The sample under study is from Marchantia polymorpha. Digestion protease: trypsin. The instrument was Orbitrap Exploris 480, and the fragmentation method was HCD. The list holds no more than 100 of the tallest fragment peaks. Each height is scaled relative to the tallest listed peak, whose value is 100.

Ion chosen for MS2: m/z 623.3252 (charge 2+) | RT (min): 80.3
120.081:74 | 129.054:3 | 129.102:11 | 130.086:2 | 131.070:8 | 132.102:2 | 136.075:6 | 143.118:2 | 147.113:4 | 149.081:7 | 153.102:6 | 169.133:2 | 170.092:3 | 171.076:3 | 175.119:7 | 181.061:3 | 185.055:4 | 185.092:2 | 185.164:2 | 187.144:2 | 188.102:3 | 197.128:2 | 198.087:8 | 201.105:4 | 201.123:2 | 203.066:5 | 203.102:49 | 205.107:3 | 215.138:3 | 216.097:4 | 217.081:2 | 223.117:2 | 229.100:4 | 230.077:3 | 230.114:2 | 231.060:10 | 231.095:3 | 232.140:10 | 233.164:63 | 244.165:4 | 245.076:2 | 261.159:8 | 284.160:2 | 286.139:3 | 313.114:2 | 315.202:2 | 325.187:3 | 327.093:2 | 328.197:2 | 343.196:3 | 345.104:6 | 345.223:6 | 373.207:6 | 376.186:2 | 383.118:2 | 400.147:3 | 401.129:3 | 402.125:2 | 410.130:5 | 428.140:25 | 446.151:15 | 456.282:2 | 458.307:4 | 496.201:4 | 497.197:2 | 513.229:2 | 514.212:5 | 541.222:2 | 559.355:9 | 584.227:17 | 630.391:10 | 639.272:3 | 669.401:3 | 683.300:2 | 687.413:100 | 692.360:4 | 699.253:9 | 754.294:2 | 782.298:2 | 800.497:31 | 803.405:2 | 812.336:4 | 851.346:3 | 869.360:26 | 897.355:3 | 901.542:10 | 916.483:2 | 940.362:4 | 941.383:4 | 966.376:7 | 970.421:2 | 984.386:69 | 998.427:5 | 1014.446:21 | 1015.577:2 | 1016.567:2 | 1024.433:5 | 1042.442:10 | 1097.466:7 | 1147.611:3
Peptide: DDNTIGATLIGR
Conf.: 99%
Modified residues: none
Molecular formula: C51H88N16O20
Precursor mass error: -0.2 ppm
Share of listed intensity explained: 31%
Bond coverage: 10 of 11
Measured neutral mass: 1244.636 Da
Order taken from the database: none
Marked peaks: y1 (175.119); y2 (232.140); y3 (345.223); y4 (458.307); y5 (559.355); y6 (630.391); y7 (687.413); y8 (800.497); y9 (901.542); y10 (1015.577); b2 (231.060); b3 (345.104); b4 (446.151); y3-NH3 (328.197); y7-H2O (669.401); b3-H2O (327.093); b4-H2O (428.140); b5-H2O (541.222); a2 (203.066); GAT internal (230.114); TIGA internal (343.196)